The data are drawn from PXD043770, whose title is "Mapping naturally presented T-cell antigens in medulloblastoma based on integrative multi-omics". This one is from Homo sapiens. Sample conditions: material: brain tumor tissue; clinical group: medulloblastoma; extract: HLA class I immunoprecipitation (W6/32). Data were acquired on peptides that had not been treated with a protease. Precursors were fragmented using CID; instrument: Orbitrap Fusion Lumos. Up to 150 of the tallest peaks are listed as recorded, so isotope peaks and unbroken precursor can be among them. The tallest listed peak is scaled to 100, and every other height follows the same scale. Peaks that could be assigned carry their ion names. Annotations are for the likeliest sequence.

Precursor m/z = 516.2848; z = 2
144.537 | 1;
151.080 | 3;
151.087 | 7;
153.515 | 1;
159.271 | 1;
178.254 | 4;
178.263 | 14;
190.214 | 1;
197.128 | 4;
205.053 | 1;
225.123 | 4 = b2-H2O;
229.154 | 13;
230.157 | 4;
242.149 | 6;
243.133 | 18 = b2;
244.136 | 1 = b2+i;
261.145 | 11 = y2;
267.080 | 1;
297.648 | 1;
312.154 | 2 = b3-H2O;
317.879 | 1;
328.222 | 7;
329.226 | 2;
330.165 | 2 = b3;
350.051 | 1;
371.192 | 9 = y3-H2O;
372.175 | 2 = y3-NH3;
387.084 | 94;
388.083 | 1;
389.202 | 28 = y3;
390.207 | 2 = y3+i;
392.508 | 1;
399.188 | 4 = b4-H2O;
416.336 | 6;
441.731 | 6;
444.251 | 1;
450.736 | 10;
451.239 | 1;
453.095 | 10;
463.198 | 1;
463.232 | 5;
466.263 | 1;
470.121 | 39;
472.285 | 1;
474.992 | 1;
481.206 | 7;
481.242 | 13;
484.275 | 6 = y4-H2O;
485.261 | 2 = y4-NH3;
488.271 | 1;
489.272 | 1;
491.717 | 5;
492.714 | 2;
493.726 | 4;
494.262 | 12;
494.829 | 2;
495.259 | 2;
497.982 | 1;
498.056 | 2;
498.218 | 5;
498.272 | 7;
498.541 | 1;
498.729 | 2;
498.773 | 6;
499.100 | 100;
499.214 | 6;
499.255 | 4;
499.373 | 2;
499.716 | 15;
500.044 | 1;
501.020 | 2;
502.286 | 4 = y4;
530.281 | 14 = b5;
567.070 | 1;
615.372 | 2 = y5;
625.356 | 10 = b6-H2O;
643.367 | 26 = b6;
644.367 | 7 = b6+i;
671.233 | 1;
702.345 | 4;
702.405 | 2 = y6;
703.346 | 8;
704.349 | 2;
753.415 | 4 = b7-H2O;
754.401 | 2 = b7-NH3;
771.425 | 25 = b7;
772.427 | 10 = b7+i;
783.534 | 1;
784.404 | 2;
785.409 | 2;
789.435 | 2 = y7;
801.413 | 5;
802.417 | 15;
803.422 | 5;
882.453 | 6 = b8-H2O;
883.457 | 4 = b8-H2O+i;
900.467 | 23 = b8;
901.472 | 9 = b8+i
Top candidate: EISSILQEL (prob. 99%)
Modifications: none | Molecular formula: C45H78N10O17 | Monoisotopic mass: 1030.5546 Da | Precursor error: +0.4 ppm | Explained intensity: 32% | Bonds covered: 7 of 8